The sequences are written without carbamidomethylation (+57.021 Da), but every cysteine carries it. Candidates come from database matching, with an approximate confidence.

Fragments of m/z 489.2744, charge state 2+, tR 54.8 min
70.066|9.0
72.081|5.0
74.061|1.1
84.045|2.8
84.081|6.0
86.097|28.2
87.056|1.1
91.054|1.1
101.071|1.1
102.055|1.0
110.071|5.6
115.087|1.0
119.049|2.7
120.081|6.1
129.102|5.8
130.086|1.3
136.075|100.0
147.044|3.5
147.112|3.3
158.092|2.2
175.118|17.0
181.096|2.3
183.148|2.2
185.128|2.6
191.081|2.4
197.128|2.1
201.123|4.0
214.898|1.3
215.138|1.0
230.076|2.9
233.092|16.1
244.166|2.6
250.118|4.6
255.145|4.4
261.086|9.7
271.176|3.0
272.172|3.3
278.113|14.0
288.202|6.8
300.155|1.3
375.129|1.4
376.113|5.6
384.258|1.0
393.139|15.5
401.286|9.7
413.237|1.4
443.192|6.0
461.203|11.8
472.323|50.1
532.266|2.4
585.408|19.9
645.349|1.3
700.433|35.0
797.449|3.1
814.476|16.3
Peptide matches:
  YNDIALLR (99%)
Mods: none
Elemental formula: C44H72N12O13
Monoisotopic mass: 976.5342 Da
Matched intensity: 75%
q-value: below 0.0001
Stretches of unproven order: none
Identified fragments: [(86.097, "imm L/I"), (87.056, "imm N"), (136.075, "imm Y"), (158.092, "y1-NH3"), (175.118, "y1"), (185.128, "internal IA"), (230.076, "internal ND"), (250.118, "a2"), (261.086, "b2-NH3"), (271.176, "y2-NH3"), (278.113, "b2"), (288.202, "y2"), (300.155, "internal DIA"), (375.129, "b3-H2O"), (376.113, "b3-NH3"), (384.258, "y3-NH3"), (393.139, "b3"), (401.286, "y3"), (413.237, "internal DIAL"), (472.323, "y4"), (585.408, "y5"), (700.433, "y6"), (797.449, "y7-NH3"), (814.476, "y7")]

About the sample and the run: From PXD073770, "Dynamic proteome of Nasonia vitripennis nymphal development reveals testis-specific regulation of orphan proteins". Sample origin: Nasonia vitripennis. The enzyme used for digestion was trypsin. Spectra from Q Exactive HF.